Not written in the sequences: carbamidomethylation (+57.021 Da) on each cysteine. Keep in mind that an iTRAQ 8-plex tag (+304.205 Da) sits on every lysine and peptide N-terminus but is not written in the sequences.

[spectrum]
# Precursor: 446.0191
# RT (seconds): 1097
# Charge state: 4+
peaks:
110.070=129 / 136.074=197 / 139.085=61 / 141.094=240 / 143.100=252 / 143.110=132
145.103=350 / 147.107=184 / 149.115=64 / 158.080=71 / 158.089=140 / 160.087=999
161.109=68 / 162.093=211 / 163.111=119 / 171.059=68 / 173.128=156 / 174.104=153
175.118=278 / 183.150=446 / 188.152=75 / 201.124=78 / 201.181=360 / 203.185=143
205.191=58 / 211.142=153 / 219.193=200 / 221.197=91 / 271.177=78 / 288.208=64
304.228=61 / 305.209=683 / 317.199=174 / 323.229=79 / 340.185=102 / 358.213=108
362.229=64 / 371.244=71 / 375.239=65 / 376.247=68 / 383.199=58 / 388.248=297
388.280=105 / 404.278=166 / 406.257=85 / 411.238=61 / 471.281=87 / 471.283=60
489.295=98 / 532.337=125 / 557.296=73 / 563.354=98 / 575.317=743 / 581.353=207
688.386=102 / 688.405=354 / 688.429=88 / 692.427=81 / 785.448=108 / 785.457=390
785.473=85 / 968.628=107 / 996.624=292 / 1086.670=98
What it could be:
  TTGKPIEASIR (high, 99%)
Modified residues: only the fixed ones; Chemical formula: C64[13C]14H137N21[15N]2O23; Monoisotopic mass: 1780.0668 Da; Share of listed intensity explained: 24%; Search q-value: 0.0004; Order not fixed by the main ion series: T2-K4, E7-A8
Interpreted peaks:
158.089  y1-NH3
175.118  y1
271.177  y2-NH3
288.208  y2
340.185  int(PIE)
358.213  y3-NH3
375.239  y3
406.257  b1
489.295  b2-H2O
557.296  y5-H2O
575.317  y5
688.405  y6
688.429  int(TGKP)
785.448  y7
996.624  b4

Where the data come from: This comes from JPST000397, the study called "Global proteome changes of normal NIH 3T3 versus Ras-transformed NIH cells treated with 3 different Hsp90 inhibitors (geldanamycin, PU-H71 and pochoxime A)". The sample was sourced from Mus musculus. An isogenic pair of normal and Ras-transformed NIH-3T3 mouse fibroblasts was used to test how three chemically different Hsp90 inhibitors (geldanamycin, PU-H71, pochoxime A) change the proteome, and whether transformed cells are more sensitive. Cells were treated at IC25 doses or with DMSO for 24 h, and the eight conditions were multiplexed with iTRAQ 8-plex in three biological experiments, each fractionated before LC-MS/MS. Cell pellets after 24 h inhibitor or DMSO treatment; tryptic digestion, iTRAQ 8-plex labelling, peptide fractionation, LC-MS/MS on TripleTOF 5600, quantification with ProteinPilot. Experimental condition: material: cultured fibroblast cells; time: 24 h treatment; medium: DMEM with 10% fetal bovine serum; mixed in run: normal NIH-3T3 and Ras-transformed NIH-3T3 cells treated with vehicle (DMSO), geldanamycin, PU-H71 or pochoxime A. The protein sample was treated with trypsin for digestion. Acquired on TripleTOF 5600.